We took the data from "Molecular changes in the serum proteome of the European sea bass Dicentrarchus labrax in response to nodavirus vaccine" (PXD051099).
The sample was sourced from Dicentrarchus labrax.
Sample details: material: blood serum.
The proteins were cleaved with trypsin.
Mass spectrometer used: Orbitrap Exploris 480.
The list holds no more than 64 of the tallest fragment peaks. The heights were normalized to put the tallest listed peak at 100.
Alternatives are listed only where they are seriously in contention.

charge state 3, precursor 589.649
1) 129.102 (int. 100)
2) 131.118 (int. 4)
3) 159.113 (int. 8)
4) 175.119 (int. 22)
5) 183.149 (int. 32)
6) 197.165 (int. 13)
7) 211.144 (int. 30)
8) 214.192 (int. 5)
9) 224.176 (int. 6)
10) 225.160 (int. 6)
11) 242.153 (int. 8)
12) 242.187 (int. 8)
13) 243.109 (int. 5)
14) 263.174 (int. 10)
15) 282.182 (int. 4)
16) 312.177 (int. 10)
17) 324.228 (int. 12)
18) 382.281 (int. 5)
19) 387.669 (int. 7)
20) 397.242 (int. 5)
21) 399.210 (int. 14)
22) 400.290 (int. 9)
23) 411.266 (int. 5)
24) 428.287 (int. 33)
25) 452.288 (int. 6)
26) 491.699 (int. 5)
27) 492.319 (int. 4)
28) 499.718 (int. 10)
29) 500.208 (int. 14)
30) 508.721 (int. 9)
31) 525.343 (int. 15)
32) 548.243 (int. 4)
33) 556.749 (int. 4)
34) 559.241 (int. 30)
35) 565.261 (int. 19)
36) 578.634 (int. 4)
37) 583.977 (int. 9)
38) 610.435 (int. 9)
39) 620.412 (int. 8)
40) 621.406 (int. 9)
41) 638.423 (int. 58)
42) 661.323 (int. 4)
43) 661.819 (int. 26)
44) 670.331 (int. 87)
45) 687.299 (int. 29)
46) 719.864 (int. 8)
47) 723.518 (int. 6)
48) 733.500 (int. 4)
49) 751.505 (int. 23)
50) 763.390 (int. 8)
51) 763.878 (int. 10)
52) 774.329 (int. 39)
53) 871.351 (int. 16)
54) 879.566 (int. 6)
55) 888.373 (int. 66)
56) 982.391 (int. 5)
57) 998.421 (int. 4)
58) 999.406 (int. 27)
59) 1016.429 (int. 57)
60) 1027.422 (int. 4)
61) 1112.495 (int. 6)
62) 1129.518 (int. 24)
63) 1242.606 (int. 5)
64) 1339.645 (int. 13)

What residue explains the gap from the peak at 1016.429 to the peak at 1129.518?
Peak-to-peak difference 113.089; matches leucine or isoleucine (L/I), residue mass 113.084.

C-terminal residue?
R = arginine.

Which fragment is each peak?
{"175.119": "y(1)", "312.177": "y(2)", "399.210": "y(3)", "559.241": "y(4)", "687.299": "y(5)", "774.329": "y(6)", "387.669": "y(6)^2", "888.373": "y(7)", "1016.429": "y(8)", "508.721": "y(8)^2", "1129.518": "y(9)", "565.261": "y(9)^2", "1242.606": "y(10)", "1339.645": "y(11)", "670.331": "y(11)^2", "719.864": "y(12)^2", "242.187": "b(2)", "428.287": "b(4)", "525.343": "b(5)", "263.174": "b(5)^2", "638.423": "b(6)", "751.505": "b(7)", "879.566": "b(8)", "871.351": "y(7)-17", "998.421": "y(8)-18", "999.406": "y(8)-17", "499.718": "y(8)-18^2", "500.208": "y(8)-17^2", "1112.495": "y(9)-17", "556.749": "y(9)-17^2", "661.323": "y(11)-18^2", "661.819": "y(11)-17^2", "224.176": "b(2)-18", "225.160": "b(2)-17", "620.412": "b(6)-18", "733.500": "b(7)-18", "214.192": "a(2)", "400.290": "a(4)", "583.977": "precursor-17^3", "183.149": "int. PI-28", "211.144": "int. PI", "243.109": "int. QN", "324.228": "int. PII", "397.242": "int. LSVP", "452.288": "int. PIIQ"}

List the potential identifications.
KLSVPIIQNSQC[Carbamidomethyl]SHR
Certainty: almost certain

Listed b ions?
b2, b4, b5, b6, b7 and b8.

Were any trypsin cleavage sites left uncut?
missed=1; after K1.